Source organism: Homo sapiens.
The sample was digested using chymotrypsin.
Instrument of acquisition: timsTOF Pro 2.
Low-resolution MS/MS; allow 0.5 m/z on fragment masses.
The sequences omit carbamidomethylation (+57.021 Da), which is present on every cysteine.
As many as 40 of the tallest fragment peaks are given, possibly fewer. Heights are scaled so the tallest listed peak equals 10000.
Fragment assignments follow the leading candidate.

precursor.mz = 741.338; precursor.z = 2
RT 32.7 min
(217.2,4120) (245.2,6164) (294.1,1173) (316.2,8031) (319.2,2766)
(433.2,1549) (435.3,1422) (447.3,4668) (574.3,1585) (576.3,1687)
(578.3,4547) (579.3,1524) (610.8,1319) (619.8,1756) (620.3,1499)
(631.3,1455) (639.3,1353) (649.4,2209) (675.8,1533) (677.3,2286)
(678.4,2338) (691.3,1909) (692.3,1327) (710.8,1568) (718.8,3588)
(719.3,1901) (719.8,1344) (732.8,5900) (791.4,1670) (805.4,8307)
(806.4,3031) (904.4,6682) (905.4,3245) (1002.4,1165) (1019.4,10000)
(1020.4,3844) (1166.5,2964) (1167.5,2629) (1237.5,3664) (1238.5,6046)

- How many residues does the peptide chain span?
  12 residues.

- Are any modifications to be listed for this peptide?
  No reportable modification.

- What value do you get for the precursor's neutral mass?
  Result 1480.661 Da; calc: (m/z − 1.00728) × 2.

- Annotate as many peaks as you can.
  319.2 -> y2 +NW, 447.3 -> y3 +K, 576.3 -> y4 +E, 691.3 -> y5 +D, 805.4 -> y6 +N, 904.4 -> y7 +V, 1019.4 -> y8 +D, 1166.5 -> y9 +F, 1237.5 -> y10 +A, 675.8 -> y11++ +L, 245.2 -> b2 +ML, 316.2 -> b3 +A, 578.3 -> b5 +FD, 677.3 -> b6 +V, 791.4 -> b7 +N, 639.3 -> b11++, 1002.4 -> y8-NH3, 217.2 -> a2, 435.3 -> a4, 649.4 -> a6, 579.3 -> b5 isotope, 806.4 -> y6 isotope, 905.4 -> y7 isotope, 1020.4 -> y8 isotope, 1167.5 -> y9 isotope

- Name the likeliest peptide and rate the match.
  MLAFDVNDEKNW, 99%

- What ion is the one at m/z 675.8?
  Identity of m/z 675.8: y11++ - the last 11 residues (LAFDVNDEKNW), charge 2+.

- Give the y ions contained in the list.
  y2, y3, y4, y5, y6, y7, y8, y9, y10 and y11.